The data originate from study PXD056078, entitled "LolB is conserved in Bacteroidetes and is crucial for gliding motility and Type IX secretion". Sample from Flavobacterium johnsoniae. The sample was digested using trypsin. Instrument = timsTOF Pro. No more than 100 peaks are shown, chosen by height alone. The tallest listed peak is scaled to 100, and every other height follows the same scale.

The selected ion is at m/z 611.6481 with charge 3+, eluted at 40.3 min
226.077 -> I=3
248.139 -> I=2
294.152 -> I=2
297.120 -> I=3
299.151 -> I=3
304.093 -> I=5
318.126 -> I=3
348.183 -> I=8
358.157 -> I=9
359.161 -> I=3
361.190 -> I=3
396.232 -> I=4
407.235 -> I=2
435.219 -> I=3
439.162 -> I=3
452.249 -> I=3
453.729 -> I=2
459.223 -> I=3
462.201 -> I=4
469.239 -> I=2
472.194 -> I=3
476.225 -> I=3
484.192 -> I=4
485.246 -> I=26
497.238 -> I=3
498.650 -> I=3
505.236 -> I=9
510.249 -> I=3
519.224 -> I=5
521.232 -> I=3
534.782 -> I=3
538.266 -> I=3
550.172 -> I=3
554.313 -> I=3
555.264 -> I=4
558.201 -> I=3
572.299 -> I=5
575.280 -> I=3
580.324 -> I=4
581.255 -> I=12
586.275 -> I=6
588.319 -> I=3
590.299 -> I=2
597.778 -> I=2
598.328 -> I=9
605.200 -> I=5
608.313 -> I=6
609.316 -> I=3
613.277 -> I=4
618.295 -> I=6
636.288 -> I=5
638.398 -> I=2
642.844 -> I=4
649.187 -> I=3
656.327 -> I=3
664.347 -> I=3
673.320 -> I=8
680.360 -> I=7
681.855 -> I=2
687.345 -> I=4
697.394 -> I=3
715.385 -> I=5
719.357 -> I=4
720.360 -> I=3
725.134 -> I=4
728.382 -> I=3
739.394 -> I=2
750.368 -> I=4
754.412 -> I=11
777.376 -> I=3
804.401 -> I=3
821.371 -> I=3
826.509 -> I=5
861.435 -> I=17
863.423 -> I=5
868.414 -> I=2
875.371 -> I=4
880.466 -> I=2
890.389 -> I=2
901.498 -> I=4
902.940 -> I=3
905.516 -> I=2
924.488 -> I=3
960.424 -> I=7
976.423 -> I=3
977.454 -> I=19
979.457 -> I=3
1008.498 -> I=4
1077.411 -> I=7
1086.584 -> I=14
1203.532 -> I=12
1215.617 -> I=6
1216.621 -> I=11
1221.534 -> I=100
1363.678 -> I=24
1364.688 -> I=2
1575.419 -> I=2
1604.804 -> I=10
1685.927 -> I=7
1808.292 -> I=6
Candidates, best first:
1. IDELFEGQFGVIHSNK - 99%
Theoretical neutral mass: 1831.9105 Da | Error: +6.5 ppm | Cleavages seen: 11 of 15 | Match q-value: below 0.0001 | Source protein: ATP-dependent RNA helicase RhlE (SAMN05444388_105196, A0A1M5P2R2) | Position in protein: 263-278 | Order taken from the database: I1-D2, G7-Q8, S14-K16
What each peak is: 348.183 = y(3), 358.157 = b(3), 359.161 = b(3) isotope, 462.201 = int FEGQ, 485.246 = y(4), 534.782 = y(10)-H2O++, 580.324 = y(5)-H2O, 598.328 = y(5), 608.313 = y(11)++, 673.320 = y(12)-NH3++, 680.360 = y(6)-NH3, 681.855 = y(12)++, 697.394 = y(6), 754.412 = y(7), 901.498 = y(8), 1086.584 = y(10), 1215.617 = y(11), 1604.804 = y(14)